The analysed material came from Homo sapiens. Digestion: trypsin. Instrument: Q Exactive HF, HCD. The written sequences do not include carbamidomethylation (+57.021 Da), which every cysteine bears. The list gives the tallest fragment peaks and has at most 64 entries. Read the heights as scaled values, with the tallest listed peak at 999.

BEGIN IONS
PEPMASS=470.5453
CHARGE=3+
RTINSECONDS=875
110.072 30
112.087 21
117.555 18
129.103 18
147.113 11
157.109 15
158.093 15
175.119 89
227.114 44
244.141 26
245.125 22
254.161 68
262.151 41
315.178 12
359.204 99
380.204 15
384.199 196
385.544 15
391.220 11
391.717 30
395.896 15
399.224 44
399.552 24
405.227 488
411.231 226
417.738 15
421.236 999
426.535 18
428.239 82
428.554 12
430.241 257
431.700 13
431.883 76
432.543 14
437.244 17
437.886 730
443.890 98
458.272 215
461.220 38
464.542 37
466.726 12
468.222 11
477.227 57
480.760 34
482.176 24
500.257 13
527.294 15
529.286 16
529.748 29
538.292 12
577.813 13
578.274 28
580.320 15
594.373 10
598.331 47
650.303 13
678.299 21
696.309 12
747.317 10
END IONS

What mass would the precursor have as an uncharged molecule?
Result 1408.614 Da; calc: (m/z − 1.00728) × 3.

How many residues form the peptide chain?
The peptide is 11 residues long.

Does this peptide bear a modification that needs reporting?
Yes, this peptide carries phosphorylation on S4 and phosphorylation on T8.

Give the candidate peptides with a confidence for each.
RPGS[+79.9663]VHRT[+79.9663]PSR - secure

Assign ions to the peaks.
imm H 110.072, imm R-NH3 112.087, y1-H2O 157.109, y1-NH3 158.093, y1 175.119, y2-H2O 244.141, y2-NH3 245.125, b2 254.161, y2 262.151, y3 359.204, b4-H3PO4 380.204, y7-H3PO4^2+ 417.738, precursor-H3PO4^3+ 437.886, precursor-H2O^3+ 464.542, y7^2+ 466.726, b8-H3PO4^2+ 477.227, y9-H3PO4^2+ 529.748, y10-H3PO4^2+ 578.274

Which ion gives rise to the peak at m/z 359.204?
m/z 359.204 represents y3, namely the last 3 residues (PSR), charge 1+.